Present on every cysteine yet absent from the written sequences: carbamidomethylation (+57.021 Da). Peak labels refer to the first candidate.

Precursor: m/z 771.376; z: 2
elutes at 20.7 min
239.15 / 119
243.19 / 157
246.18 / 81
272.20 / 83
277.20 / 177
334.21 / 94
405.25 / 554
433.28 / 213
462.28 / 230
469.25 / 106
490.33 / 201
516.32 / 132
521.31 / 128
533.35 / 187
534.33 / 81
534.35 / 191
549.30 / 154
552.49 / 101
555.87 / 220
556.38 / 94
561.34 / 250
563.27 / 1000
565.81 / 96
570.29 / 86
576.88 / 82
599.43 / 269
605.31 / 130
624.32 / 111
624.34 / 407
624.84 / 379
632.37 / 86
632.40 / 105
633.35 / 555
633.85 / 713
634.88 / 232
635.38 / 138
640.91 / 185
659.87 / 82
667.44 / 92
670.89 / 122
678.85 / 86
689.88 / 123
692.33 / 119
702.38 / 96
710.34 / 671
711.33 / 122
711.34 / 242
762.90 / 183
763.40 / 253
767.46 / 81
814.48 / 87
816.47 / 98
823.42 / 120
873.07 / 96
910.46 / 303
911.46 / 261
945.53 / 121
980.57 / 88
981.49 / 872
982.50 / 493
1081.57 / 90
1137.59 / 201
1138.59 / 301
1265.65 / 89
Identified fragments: 277.20 is b2; 405.25 is b3; 462.28 is b4; 533.35 is a5; 561.34 is b5; 563.27 is y5; 624.34 is y12-H2O^2; 632.40 is b6; 633.35 is y12^2; 689.88 is y13^2; 692.33 is y6-H2O; 702.38 is b7-NH3; 710.34 is y6; 711.33 is y6 M+1; 814.48 is b8-H2O; 823.42 is y7; 910.46 is y8; 981.49 is y9; 982.50 is y9 M+1; 1137.59 is y11; 1265.65 is y12
Peptide: YLQGVASLFGEDDK, high
Modifications: none
Matched intensity: 50%
Backbone bonds with an ion: 9 of 13
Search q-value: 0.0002
Stretches of unproven order: G10-K14

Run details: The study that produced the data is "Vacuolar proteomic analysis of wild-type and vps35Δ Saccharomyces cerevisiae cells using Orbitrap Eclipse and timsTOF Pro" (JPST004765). The sample comes from Saccharomyces cerevisiae. Enzyme used for proteolysis: trypsin. Low-resolution MS/MS; allow 0.5 m/z on fragment masses.